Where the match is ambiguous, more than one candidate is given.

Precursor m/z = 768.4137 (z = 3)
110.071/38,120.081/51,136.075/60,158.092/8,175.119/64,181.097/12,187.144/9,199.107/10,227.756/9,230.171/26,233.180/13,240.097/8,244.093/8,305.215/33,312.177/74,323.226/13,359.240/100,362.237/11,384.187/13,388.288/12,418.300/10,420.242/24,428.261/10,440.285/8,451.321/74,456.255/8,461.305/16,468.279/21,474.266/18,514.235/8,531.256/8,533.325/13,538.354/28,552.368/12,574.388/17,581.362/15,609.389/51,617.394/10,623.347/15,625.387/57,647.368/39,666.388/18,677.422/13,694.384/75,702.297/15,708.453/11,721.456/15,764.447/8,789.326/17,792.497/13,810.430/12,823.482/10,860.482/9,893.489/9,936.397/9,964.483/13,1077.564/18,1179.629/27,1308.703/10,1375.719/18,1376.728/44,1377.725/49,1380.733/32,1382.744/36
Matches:
#1 (+304.21)-FNGAPTANFQQDVGTK(+304.21) (confident, 99%)
PTMs: a TMTpro tag on the N-terminus and a TMTpro tag on K16
Molecular formula: C90[13C]14H161N23[15N]4O31
Theoretical neutral mass: 2302.2203 Da
Precursor error: -0.4 ppm
Share of listed intensity explained: 26%
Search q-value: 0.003
From protein: Beta-galactoside alpha-2,6-sialyltransferase 1 (ST6GAL1, P15907)
Neutral mass: 2302.219 Da
Order not shown by the fragments: F1-G3, P5-N8, F9-Q11
Peak assignments: {"b4+": 694.384, "y1+": 451.321, "y3+": 609.389, "F immonium": 120.081, "cleaved tag": 305.215, "a4+": 666.388, "b8+": 1077.564, "b3+": 623.347, "internal-PTAN": 384.187, "y2+": 552.368, "y4+": 708.453, "y5+": 823.482, "internal-PTANF": 531.256}

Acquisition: The sample analysed here came from Homo sapiens. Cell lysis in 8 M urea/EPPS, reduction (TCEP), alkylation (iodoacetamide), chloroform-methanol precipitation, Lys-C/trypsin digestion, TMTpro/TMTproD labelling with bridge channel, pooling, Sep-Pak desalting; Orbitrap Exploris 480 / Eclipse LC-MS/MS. Conditions of this sample: material: cells. Protease for the digest: trypsin. Dissociation method: HCD.